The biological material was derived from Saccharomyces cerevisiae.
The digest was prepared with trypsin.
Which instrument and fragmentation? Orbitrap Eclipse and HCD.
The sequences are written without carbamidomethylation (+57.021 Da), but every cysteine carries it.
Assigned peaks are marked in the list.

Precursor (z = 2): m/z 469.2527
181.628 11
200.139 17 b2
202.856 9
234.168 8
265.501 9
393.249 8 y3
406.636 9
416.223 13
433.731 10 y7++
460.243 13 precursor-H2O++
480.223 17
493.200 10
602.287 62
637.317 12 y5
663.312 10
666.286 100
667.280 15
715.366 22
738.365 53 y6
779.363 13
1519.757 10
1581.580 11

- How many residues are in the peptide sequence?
  A total of 8 residues.

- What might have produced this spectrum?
  AKTEDFVK, confident

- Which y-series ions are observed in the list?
  y3, y5, y6 and y7.

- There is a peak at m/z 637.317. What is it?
  The peak at m/z 637.317 belongs to y5, i.e. the last 5 residues (EDFVK), charge 1+.

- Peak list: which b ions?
  b2.

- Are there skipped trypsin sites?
  Number missed: 1, directly after K2.